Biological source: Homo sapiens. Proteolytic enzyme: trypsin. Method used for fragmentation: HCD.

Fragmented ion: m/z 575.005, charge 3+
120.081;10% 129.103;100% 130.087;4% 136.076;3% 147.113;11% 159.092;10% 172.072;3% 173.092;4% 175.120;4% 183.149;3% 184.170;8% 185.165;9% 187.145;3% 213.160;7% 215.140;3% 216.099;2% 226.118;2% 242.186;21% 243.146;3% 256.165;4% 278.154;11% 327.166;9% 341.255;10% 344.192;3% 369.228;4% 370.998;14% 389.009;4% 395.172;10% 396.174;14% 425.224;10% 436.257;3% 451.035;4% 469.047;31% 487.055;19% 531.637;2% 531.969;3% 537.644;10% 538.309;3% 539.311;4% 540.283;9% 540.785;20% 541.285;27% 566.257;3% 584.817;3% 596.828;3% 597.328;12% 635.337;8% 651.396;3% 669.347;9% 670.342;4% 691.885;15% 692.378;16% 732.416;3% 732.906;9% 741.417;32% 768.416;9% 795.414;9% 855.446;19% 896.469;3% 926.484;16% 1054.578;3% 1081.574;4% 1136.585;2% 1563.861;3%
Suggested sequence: LKVLTNKASVMLFMK
Estimated confidence: 0.99
Also possible: n/a
Molecular formula: C79H139N19O19S2
Share of listed intensity explained: 50%
Cleavages seen: 13 of 14
Protein: Glutaredoxin-3 (GLRX3, O76003)
Precursor neutral mass: 1721.993 Da
Order taken from the database: L1-K2
Ions assigned: 120.081 imm(F), 129.103 y1-H2O, 130.087 y1-NH3, 147.113 y1, 242.186 b2, 278.154 y2, 341.255 b3, 344.192 int TNK, 425.224 y3, 538.309 y4, 584.817 y10 2+, 635.337 y11 2+, 669.347 y5, 691.885 y12 2+, 732.416 y13-H2O 2+, 732.906 y13-NH3 2+, 741.417 y13 2+, 768.416 y6, 855.446 y7, 926.484 y8, 1054.578 y9